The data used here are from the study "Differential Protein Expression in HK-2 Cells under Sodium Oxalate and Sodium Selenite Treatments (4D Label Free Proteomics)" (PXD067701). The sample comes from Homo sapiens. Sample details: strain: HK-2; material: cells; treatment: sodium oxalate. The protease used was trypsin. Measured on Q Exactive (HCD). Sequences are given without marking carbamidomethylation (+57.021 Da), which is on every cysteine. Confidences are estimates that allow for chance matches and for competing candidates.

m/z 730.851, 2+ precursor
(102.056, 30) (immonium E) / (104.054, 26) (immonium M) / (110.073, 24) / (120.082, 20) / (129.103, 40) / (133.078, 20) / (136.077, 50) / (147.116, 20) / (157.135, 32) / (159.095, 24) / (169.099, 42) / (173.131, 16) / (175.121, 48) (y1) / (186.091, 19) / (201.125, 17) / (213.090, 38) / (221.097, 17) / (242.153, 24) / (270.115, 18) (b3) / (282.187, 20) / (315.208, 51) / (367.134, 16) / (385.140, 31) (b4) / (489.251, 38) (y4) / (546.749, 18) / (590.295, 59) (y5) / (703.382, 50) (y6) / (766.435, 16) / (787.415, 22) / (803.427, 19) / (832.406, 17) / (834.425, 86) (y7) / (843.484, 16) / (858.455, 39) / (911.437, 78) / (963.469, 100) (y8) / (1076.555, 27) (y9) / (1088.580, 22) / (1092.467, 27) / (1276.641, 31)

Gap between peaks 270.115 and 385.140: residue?
The peaks are 115.025 apart, matching aspartate (D) with residue mass 115.027.

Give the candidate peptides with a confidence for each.
DGPDLEMLTGQER [very strong, 99%]

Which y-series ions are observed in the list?
y1, y4, y5, y6, y7, y8 and y9.

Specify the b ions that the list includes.
b3 and b4.

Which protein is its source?
Peptidyl-prolyl cis-trans isomerase FKBP8 (FKBP8, Q14318), residues 205 to 217.

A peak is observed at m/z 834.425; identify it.
m/z 834.425 is y7: the last 7 residues (MLTGQER), charge 1+.